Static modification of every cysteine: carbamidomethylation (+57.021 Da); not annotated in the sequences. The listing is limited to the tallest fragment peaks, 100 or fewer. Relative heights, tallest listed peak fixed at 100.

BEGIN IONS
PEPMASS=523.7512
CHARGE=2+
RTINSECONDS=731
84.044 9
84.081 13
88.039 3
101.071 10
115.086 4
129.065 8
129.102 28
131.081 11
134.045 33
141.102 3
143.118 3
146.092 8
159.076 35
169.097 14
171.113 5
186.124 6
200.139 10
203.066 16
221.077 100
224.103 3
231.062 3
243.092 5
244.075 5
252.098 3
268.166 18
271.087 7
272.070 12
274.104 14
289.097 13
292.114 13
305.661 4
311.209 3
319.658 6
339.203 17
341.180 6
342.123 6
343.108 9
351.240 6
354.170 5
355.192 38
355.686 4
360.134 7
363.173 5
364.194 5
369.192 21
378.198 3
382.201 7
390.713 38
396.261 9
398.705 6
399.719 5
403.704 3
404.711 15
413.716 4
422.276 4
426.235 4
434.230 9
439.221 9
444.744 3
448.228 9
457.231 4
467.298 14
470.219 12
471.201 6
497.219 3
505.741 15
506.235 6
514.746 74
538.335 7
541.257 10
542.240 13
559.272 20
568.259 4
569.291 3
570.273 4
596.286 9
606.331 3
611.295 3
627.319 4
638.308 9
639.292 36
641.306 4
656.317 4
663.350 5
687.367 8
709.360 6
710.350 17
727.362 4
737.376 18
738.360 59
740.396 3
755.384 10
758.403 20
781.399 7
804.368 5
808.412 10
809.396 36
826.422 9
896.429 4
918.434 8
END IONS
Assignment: QCAKPAVASD
Estimated confidence: very high
Next best: none
Modified residues: only the fixed ones | Chemical formula: C42H71N13O16S | Error: +1.5 ppm | Bonds covered: 8 of 9 | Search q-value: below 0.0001 | Protein's organism: Toxoplasma gondii | Observed mass: 1045.488 Da
Fragment assignments: {"y1": 134.045, "y2": 221.077, "y3": 292.114, "y6": 559.272, "y7": 687.367, "y8": 758.403, "y9": 918.434, "b2": 289.097, "b3": 360.134, "b6": 656.317, "b7": 755.384, "b7(2+)": 378.198, "b8": 826.422, "b8(2+)": 413.716, "b9(2+)": 457.231, "y2-H2O": 203.066, "y3-H2O": 274.104, "y6-H2O": 541.257, "y8-H2O": 740.396, "b2-H2O": 271.087, "b2-NH3": 272.070, "b3-H2O": 342.123, "b3-NH3": 343.108, "b4-H2O": 470.219, "b4-NH3": 471.201, "b5-NH3": 568.259, "b6-H2O": 638.308, "b6-NH3": 639.292, "b6-H2O(2+)": 319.658, "b7-H2O": 737.376, "b7-NH3": 738.360, "b7-H2O(2+)": 369.192, "b8-H2O": 808.412, "b8-NH3": 809.396, "b8-H2O(2+)": 404.711, "b9-NH3": 896.429, "b9-H2O(2+)": 448.228, "a1": 101.071, "prec-H2O(2+)": 514.746, "int AS-CO": 131.081, "int PA-CO": 141.102, "int AV-CO": 143.118, "int AS": 159.076, "int PA": 169.097, "int AV": 171.113, "int AK": 200.139, "int PAV": 268.166, "int PAVA": 339.203, "int KPAV": 396.261, "int PAVAS": 426.235, "immonium Q-NH3": 84.044, "immonium K-NH3": 84.081, "immonium D": 88.039}

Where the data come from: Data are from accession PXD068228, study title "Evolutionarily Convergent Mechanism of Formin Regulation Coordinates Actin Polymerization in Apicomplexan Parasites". The specimen is from Toxoplasma gondii ME49. Protease: trypsin. For these measurements the instrument was Orbitrap Eclipse.